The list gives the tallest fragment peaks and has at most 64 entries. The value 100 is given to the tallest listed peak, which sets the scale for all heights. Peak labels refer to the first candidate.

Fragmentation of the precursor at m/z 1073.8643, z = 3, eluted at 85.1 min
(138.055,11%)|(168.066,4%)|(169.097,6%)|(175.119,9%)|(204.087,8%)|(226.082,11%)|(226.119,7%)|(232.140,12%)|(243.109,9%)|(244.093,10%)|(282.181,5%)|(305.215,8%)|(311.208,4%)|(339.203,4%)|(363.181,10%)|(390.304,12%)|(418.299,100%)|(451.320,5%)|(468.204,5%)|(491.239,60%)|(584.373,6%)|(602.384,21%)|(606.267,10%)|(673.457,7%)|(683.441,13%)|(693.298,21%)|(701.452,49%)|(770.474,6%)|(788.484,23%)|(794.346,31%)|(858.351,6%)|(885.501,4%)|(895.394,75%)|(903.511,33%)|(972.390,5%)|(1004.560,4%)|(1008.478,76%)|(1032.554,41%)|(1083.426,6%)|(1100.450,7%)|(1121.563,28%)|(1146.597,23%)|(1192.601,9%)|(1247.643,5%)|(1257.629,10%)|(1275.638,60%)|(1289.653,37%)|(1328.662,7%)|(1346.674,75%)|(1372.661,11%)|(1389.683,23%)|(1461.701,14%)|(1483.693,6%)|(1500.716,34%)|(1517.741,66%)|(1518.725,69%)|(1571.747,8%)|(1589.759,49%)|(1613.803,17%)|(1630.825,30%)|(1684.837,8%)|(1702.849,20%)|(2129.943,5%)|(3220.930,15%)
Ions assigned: y1 +R (175.119) | y2 +G (232.140) | y3 +M (363.181) | y5 +GA (491.239) | y6 +D (606.267) | y7 +S (693.298) | y8 +T (794.346) | y9 +T (895.394) | y10 +L (1008.478) | y11 +L (1121.563) | y12 +A (1192.601) | y13 +P (1289.653) | y14 +G (1346.674) | y15 +D (1461.701) | y16 +G (1518.725) | y17 +A (1589.759) | y18 +L (1702.849) | b1 +(tmtpro)-L (418.299) | b3 +PS (602.384) | b4 +V (701.452) | b5 +S (788.484) | b6 +D (903.511) | b7 +E (1032.554) | b8 +N (1146.597) | b9 +E (1275.638) | b10 +N (1389.683) | b11 +Q (1517.741) | b12 +L (1630.825) | y14-18 (1328.662) | y17-18 (1571.747) | b3-18 (584.373) | b4-18 (683.441) | b5-18 (770.474) | b6-18 (885.501) | b9-18 (1257.629) | b10-17 (1372.661) | b11-17 (1500.716) | b12-17 (1613.803) | b13-17 (1684.837) | a1 (390.304) | a4 (673.457) | a7 (1004.560) | a9 (1247.643) | internal PA (169.097) | internal EN-18 (226.082) | internal GPA (226.119) | internal NQ (243.109) | internal EN (244.093) | internal PAL (282.181) | internal GPAL (339.203) | whole tag (305.215)
Best hit: (tmtpro)-LPSVSDENENQLAGDGPALLTTSDGAMGR - 0.99
Modifications: a TMTpro tag on the N-terminus
Chemical formula: C127[13C]7H220N36[15N]2O51S
Monoisotopic mass: 3218.5686 Da
Precursor error: +0.8 ppm
Source protein: Consortin, connexin sorting protein (Cnst, A0A8I5ZKG8)
Residues: 115-143
Measured neutral mass: 3218.571 Da

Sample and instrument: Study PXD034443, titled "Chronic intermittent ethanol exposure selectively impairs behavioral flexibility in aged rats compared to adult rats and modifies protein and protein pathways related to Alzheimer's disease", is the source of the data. The sample analysed here came from Rattus norvegicus. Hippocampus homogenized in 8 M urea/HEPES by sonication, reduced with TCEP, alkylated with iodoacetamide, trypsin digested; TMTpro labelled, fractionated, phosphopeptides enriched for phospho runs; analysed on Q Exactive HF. Sample conditions: material: hippocampus; time: young adult (8 weeks old at start); tmt mix: ethanol gavage and water gavage rats; fraction: 16. For digestion, trypsin was used. Measured on Q Exactive HF.